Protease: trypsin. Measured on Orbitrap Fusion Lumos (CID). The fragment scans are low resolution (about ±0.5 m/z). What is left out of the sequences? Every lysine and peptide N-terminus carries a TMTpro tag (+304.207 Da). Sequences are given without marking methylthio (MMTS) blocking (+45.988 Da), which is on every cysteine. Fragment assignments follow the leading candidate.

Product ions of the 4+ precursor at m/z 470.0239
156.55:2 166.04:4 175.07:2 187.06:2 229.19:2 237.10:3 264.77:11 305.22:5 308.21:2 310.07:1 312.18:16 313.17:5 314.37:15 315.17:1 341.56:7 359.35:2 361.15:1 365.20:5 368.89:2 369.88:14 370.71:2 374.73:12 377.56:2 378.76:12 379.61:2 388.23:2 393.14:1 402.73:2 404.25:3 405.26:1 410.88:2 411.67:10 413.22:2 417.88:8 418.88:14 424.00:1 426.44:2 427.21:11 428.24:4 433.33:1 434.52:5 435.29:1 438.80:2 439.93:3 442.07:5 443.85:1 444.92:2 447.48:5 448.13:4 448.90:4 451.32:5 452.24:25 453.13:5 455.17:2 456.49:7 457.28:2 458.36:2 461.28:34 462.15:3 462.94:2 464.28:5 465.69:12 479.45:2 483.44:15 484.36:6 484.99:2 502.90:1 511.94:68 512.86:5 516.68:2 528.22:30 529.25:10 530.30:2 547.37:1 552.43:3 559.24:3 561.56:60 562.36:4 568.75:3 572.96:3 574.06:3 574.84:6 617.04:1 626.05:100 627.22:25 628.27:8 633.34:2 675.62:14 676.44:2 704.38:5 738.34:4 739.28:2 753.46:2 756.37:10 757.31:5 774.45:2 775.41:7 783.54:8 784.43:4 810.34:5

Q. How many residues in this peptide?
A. Its length is 11 residues.

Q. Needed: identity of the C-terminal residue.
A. Arginine, symbol R.

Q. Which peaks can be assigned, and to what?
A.
175.07  y1+
264.77  y4++
312.18  y2+
314.37  y5++
369.88  y6-H2O++
378.76  y6++
404.25  b1+
418.88  b2++
427.21  y3+
465.69  prec-H2O++++
483.44  b3++
511.94  b4++
528.22  y4+
529.25  y4+ isotope
561.56  b5++
626.05  b6++
675.62  b7++
756.37  y6+
757.31  y6+ isotope
783.54  b9++

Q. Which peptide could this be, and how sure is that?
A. VKEGVEVTDHR
Probability correct: 99%

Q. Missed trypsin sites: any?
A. 1 skipped, after K2.

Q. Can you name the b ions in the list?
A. b1, b2, b3, b4, b5, b6, b7 and b9.

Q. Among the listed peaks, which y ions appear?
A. y1, y2, y3, y4, y5 and y6.

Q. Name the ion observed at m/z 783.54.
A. The signal at m/z 783.54 corresponds to b9++, namely the first 9 residues (VKEGVEVTD), charge 2+.